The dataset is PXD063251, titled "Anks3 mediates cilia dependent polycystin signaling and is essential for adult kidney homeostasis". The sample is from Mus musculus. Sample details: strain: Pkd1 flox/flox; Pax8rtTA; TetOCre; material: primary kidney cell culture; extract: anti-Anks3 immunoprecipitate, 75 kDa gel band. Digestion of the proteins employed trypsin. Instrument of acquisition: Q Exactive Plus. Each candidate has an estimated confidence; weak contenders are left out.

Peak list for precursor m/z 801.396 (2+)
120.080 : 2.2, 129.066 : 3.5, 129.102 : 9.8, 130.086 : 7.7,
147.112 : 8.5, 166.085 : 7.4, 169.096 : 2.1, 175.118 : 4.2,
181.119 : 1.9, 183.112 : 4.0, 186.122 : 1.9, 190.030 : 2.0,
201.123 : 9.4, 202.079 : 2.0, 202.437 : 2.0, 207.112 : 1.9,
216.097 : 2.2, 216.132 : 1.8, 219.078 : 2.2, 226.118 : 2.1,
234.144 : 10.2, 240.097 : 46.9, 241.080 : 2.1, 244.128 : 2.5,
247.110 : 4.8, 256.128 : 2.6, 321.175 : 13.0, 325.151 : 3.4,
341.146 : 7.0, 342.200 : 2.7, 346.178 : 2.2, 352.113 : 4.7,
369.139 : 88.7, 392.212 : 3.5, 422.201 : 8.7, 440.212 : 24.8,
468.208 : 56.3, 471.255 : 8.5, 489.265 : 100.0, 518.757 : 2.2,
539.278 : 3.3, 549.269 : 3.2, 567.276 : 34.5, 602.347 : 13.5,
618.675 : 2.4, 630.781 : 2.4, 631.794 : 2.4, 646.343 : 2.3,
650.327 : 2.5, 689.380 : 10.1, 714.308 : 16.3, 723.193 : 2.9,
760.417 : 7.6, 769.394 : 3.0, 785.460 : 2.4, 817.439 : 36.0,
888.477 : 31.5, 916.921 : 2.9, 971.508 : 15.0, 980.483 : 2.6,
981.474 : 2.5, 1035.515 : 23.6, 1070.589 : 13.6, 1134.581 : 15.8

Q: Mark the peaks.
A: {"147.112": "y1", "234.144": "y2", "321.175": "y3", "392.212": "y4", "489.265": "y5", "602.347": "y6", "689.380": "y7", "760.417": "y8", "817.439": "y9", "888.477": "y10", "1035.515": "y11", "1134.581": "y12", "240.097": "b2", "369.139": "b3", "468.208": "b4", "567.276": "b5", "714.308": "b6", "129.102": "y1-18", "130.086": "y1-17", "216.132": "y2-18", "471.255": "y5-18", "971.508": "y11-64", "352.113": "b3-17", "549.269": "b5-18", "341.146": "a3", "440.212": "a4", "539.278": "a5", "769.394": "precursor-64(2+)", "129.066": "internal AG", "169.096": "internal PA", "183.112": "internal SL-18", "201.123": "internal SL", "216.097": "internal GAS", "219.078": "internal M(ox)A", "247.110": "internal VM(ox)", "256.128": "internal PAS", "346.178": "internal VVM(ox)"}

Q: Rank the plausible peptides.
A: (pyro)-QQEVVM(ox)AGASLPASSK (confidence 0.99)

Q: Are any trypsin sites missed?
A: It has none.

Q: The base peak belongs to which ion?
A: m/z 489.265 = y5; the last 5 residues (PASSK), charge 1+.

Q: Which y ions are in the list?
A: y1, y2, y3, y4, y5, y6, y7, y8, y9, y10, y11 and y12.